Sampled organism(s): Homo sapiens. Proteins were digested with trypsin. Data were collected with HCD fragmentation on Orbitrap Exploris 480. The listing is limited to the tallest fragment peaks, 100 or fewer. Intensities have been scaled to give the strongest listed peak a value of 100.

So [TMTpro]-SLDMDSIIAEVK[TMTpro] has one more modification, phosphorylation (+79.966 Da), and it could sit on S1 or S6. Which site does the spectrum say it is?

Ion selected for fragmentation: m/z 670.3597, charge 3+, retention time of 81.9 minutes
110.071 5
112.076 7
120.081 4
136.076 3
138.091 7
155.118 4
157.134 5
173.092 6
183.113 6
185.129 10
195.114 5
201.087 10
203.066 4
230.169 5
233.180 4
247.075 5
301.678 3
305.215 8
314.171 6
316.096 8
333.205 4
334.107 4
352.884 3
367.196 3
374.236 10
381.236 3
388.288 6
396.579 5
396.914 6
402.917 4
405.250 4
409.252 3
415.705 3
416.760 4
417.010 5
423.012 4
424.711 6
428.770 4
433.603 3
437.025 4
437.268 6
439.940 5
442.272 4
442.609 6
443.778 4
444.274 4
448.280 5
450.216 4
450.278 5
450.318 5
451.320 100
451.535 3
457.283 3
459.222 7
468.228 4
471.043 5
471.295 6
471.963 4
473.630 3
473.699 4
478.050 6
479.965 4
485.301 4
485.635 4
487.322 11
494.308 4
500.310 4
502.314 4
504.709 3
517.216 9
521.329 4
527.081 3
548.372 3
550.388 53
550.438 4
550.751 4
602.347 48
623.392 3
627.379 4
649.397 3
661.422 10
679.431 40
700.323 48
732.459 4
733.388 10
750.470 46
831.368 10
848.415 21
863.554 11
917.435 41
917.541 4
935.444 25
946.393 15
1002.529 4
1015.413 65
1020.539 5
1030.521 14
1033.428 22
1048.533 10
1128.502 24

The site of modification is S1; the peptide is [TMTpro]-S[Phospho]LDMDSIIAEVK[TMTpro]. Checked against b3 at 700.323, b4 at 831.368 and b5 at 946.393: S1 fits, no fit for S6.

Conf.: fairly high, 90%
Identified fragments:
int IA-28	157.134
int AE-28	173.092
int IA	185.129
int AE	201.087
int DS	203.066
int DM	247.075
whole tag	305.215
int IAE	314.171
int MDS-18	316.096
int MDS	334.107
y1	451.320
b2-98	487.322
y2	550.388
b3-98	602.347
y3-18	661.422
y3	679.431
b3	700.323
y4-18	732.459
b4-98	733.388
y4	750.470
b4	831.368
b5-98	848.415
y5	863.554
b6-98	935.444
b5	946.393
b6-18	1015.413
b6	1033.428
b7-98	1048.533
b7-18	1128.502